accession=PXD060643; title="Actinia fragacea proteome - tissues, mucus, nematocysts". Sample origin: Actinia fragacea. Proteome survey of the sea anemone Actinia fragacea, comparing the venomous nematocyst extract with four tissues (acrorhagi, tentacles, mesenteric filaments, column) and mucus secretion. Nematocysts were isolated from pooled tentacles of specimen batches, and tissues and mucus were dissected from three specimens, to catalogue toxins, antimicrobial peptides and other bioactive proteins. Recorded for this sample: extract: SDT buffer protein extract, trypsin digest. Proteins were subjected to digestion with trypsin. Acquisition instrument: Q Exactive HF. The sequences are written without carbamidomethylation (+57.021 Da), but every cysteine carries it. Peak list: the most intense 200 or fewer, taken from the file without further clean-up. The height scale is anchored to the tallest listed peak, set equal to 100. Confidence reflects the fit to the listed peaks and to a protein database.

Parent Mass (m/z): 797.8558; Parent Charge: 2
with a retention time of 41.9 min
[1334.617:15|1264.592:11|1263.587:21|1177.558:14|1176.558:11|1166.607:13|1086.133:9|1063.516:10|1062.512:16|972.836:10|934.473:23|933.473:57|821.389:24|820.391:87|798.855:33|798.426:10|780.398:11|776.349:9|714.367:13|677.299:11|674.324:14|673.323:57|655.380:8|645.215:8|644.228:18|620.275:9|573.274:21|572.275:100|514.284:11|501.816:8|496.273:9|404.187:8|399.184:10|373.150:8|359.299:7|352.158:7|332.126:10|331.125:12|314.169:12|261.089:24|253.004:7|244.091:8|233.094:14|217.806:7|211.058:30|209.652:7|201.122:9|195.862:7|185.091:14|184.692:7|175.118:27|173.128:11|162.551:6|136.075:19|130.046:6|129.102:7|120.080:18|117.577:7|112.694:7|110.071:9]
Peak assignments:
ion	m/z
immonium F	120.080
y1	175.118
a2	233.094
internal-NE	244.091
b2	261.089
internal-SNE	331.125
y4	404.187
y6	572.275
y6 iso1	573.274
b6-H2O	644.228
b6-NH3	645.215
y7	673.323
y7 iso1	674.324
y8	820.391
y8 iso1	821.389
y9	933.473
y9 iso1	934.473
y10	1062.512
y10 iso1	1063.516
y11	1176.558
y11 iso1	1177.558
y12	1263.587
y12 iso1	1264.592
y13	1334.617
Peptide call: EMASNELFTPAGGDR
Estimated probability: 90%
Modified residues: none
Molecular formula: C66H103N19O25S
Bond coverage: 10 of 14
Neutral mass: 1593.697 Da